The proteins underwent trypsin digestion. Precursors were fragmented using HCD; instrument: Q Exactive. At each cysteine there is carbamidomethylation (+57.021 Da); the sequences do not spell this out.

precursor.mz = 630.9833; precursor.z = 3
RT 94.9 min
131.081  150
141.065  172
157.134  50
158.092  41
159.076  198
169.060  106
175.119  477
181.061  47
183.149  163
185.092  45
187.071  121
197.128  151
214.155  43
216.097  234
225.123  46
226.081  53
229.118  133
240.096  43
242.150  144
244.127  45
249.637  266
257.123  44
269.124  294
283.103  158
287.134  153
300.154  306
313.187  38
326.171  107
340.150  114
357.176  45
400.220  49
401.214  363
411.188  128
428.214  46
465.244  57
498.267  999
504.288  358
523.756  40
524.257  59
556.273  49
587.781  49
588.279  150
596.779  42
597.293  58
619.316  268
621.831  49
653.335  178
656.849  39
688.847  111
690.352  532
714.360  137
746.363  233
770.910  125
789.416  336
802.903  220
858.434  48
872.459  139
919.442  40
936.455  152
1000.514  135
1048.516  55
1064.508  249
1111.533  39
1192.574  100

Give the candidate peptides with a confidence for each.
1) ASQLDALQQM[Oxidation]VADSNKR - 99%

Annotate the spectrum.
690.35	y6
175.12	y1
504.29	y4
789.42	y7
300.15	internal LDA
269.12	b3-H2O
619.32	y5
1064.51	y9
216.10	internal SQ
746.36	y13²⁺
802.90	y14²⁺
159.08	b2
653.34	y11²⁺
141.07	b2-H2O
287.13	b3
936.46	y8
131.08	a2
588.28	y10-NH3²⁺
242.15	internal QL
872.46	y8-CH4SO
714.36	y13-CH4SO²⁺
1000.51	y9-CH4SO
229.12	internal LD
770.91	y14-CH4SO²⁺
187.07	internal DA
688.85	y12²⁺
1192.57	y10
400.22	b4
587.78	y10-H2O²⁺
428.21	internal QLDA
357.18	internal QLD
257.12	internal QQ
214.16	internal QL-CO
158.09	y1-NH3
523.76	y9-H2O²⁺
656.85	y12-CH4SO²⁺
313.19	internal ALQ

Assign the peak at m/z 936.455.
m/z 936.455 is identified as y8, representing the last 8 residues (MVADSNKR), charge 1+.

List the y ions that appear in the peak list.
y1, y4, y5, y6, y7, y8, y9, y10, y11, y12, y13 and y14.